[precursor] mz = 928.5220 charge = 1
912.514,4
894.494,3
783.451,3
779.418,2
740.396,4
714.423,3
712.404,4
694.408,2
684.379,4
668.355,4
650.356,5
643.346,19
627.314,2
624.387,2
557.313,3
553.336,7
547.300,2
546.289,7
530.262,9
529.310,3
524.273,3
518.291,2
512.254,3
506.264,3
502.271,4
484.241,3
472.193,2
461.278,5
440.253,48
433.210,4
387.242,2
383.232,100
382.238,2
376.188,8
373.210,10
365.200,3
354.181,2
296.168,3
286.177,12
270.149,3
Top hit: FLDLGPPGI - 0.99
Modifications: none
Molecular formula: C45H69N9O12
Calculated mass: 927.5066 Da
Precursor mass error: +8.8 ppm
Explained intensity: 72%
Stretches of unproven order: F1-L2, G8-I9
Identified fragments:
- 286.177: y3
- 376.188: b3
- 383.232: y4
- 440.253: y5
- 518.291: a5
- 546.289: b5
- 547.300: b5 iso1
- 553.336: y6
- 643.346: b6
- 650.356: y7-H2O
- 668.355: y7
- 712.404: a7
- 740.396: b7
- 779.418: b8-H2O

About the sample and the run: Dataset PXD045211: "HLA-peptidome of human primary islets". Organism: Homo sapiens. The sample: material: pancreatic islets; clinical group: non-diabetic donor; treatment: none (untreated); extract: HLA class I-bound peptides (W6/32 immunoprecipitation). Proteolytic digestion was not part of the sample preparation. The measurements were made on timsTOF SCP.